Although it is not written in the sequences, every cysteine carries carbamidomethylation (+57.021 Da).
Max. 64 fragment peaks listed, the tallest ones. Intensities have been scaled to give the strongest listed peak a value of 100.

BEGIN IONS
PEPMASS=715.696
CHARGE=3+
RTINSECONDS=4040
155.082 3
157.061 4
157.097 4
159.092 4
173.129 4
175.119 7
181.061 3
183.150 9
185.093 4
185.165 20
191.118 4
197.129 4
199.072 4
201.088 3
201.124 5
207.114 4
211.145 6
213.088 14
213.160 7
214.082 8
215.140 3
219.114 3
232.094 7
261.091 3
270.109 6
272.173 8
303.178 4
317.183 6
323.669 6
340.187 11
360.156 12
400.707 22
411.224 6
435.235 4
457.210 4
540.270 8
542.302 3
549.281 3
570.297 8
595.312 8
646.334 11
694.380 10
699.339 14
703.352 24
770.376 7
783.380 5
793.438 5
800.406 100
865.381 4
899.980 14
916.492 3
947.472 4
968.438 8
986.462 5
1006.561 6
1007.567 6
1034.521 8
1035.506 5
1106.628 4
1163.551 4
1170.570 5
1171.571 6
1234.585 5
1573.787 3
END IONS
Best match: IVPDFPLEAESFPGPNYPR, near certain
Modified residues: none
Bond coverage: 11 of 18
Assigned peaks:
155.082 internal PG
175.119 y(1)
183.150 internal PL-CO
185.093 internal PD-CO
185.165 a(2)
197.129 internal VP
201.088 internal EA
211.145 internal PL
213.088 internal PD
213.160 b(2)
272.173 y(2)
323.669 y(5)^2
340.187 internal PLE
360.156 internal PDF
400.707 y(7)^2
411.224 internal PLEA
435.235 y(3)
457.210 internal PDFP
540.270 internal PLEAE
549.281 y(4)
570.297 internal PDFPL
646.334 y(5)
699.339 internal PDFPLE
703.352 y(6)
783.380 y(7)-NH3
800.406 y(7)
947.472 y(8)
1163.551 y(10)
1234.585 y(11)

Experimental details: Digestion protease: trypsin. Fragmentation method: HCD.